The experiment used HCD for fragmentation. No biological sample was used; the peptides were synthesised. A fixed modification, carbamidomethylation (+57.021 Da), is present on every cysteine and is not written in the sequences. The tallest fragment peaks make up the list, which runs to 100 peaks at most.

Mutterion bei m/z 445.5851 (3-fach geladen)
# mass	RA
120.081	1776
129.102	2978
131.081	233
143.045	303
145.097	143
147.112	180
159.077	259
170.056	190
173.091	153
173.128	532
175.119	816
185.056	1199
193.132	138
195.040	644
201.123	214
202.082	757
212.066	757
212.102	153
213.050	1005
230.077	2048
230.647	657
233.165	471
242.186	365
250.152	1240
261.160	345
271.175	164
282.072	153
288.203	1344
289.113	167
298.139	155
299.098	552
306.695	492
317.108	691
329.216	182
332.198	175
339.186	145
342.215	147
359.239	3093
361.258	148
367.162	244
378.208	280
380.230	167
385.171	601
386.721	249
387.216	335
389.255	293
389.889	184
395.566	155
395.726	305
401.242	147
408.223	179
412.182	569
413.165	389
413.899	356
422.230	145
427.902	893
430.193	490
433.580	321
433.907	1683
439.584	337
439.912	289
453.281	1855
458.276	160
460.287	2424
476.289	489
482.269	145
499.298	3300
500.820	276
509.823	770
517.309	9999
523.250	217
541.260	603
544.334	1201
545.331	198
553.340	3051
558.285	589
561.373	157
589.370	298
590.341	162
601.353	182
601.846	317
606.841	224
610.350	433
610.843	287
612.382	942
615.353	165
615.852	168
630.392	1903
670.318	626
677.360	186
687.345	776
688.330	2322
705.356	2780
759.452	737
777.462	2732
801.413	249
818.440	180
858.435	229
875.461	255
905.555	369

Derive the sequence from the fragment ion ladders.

Neutral mass 1333.733 Da (precursor m/z 445.5851, 3+).

y ions: C-terminus first, starting mass water plus a proton (19.018):
y1 175.119: +156.101 = R
y2 288.203: +113.084 = L/I
y3 359.239: +71.036 = A
y4 460.287: +101.048 = T
y5 517.309: +57.022 = G
y6 630.392: +113.083 = L/I
y7 777.462: +147.070 = F
y8 905.555: +128.093 = K
Between the last y ion and the whole peptide (MH+): 429.19 = residues not identified by this step

With a proton (1.007) as the starting point, the b ladder from the N-terminus reads:
b2 230.077: +229.070 = possibly D + N
b3 317.108: +87.031 = S
b4 430.193: +113.085 = L/I
b5 558.285: +128.092 = K
b6 705.356: +147.071 = F
b7 818.440: +113.084 = L/I
b8 875.461: +57.021 = G

Putting the steps together: <229.070>SLKFLGTALR. This is not a full sequence. Leu and Ile weigh the same, so both are written L.

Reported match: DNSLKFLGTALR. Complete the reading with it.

DN accounts for the 229.070 gap (calc. 229.070).
Its calculated mass is 1333.735 Da, and the precursor gives 1333.733.

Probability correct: 99%
Assignments:
  120.081 immonium F
  131.081 internal GT-CO
  145.097 internal TA-CO
  159.077 internal GT
  173.091 internal TA
  173.128 internal SL-CO
  175.119 y1
  201.123 internal SL
  202.082 a2
  212.066 b2-H2O
  213.050 b2-NH3
  230.077 b2
  230.647 y4^2
  233.165 internal FL-CO
  242.186 internal LK
  250.152 y5-H2O^2
  261.160 internal FL
  271.175 y2-NH3
  288.203 y2
  289.113 a3
  299.098 b3-H2O
  306.695 y6-H2O^2
  317.108 b3
  329.216 internal SLK
  342.215 y3-NH3
  359.239 y3
  380.230 y7-H2O^2
  389.255 internal LKF
  412.182 b4-H2O
  413.165 b4-NH3
  430.193 b4
  439.584 parent-H2O^3
  439.912 parent-NH3^3
  453.281 y8^2
  460.287 y4
  476.289 internal SLKF
  499.298 y5-H2O
  500.820 y9-H2O^2
  509.823 y9^2
  517.309 y5
  541.260 b5-NH3
  544.334 y10-H2O^2
  553.340 y10^2
  558.285 b5
  601.353 y11-H2O^2
  601.846 y11-NH3^2
  612.382 y6-H2O
  630.392 y6
  677.360 a6
  687.345 b6-H2O
  688.330 b6-NH3
  705.356 b6
  759.452 y7-H2O
  777.462 y7
  801.413 b7-NH3
  818.440 b7
  858.435 b8-NH3
  875.461 b8
  905.555 y8